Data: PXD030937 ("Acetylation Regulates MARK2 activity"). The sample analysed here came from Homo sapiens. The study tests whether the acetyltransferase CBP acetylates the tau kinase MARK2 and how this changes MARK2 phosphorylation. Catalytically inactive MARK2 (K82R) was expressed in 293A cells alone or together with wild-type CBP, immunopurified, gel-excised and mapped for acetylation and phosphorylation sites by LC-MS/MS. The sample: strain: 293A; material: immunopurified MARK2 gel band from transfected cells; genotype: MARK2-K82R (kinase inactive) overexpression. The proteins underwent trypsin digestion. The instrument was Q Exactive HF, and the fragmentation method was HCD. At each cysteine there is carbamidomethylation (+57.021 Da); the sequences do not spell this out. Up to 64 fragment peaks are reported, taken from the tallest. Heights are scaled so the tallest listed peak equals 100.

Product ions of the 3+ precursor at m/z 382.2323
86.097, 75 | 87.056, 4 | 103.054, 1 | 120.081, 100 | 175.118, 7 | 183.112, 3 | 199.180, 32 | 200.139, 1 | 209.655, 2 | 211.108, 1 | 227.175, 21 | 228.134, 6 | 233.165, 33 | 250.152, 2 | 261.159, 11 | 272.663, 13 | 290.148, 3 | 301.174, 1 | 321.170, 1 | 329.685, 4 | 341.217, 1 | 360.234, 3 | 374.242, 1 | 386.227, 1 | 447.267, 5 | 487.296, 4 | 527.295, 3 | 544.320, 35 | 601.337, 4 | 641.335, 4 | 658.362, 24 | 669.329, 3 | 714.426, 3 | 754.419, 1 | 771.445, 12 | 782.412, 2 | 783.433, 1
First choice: FILLRSPGNK
Conf.: 0.75
Also possible: n/a
Labelled peaks: {"86.097": "immonium L/I", "87.056": "immonium N", "120.081": "immonium F", "199.180": "internal-IL-CO", "227.175": "internal-IL", "233.165": "a2", "261.159": "b2", "321.170": "y6-NH3^2", "329.685": "y6^2", "374.242": "b3", "386.227": "y7^2", "641.335": "y6-NH3", "658.362": "y6", "754.419": "y7-NH3", "771.445": "y7"}